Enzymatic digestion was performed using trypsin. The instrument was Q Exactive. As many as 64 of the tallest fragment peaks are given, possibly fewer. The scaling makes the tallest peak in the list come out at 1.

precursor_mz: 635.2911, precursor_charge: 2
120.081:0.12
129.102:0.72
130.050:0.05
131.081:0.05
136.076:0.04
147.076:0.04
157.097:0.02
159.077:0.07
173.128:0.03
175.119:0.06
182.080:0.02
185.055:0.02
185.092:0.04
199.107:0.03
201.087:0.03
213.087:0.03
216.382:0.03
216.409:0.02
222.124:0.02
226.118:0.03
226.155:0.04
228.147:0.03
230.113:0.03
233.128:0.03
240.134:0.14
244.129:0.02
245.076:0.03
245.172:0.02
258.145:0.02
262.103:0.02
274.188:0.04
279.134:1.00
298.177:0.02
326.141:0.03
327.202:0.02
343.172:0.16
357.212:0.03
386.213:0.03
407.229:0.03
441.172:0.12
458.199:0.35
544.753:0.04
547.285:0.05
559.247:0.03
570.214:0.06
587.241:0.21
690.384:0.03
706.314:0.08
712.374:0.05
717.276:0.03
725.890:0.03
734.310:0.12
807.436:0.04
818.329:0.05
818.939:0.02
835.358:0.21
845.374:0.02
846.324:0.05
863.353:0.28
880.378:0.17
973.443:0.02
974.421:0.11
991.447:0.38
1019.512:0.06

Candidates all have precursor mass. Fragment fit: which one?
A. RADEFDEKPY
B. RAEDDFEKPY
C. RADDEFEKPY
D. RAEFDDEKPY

Choice C (RADDEFEKPY). For the b and y ions, the match counts are 9 for A, 9 for B, 11 for C and 8 for D.

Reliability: secure
Fragment matches: {"279.134": "y2", "991.447": "b8", "458.199": "b4", "863.353": "b7", "835.358": "a7", "587.241": "b5", "343.172": "b3", "240.134": "int. EK-H2O", "734.310": "b6", "120.081": "imm. F", "441.172": "b4-NH3", "974.421": "b8-NH3", "706.314": "a6", "570.214": "b5-NH3", "846.324": "b7-NH3", "136.076": "imm. Y", "226.155": "int. KP", "544.753": "b9++", "228.147": "b2", "407.229": "y3", "245.076": "int. DE", "559.247": "a5", "717.276": "b6-NH3", "182.080": "y1", "973.443": "b8-H2O", "258.145": "int. EK"}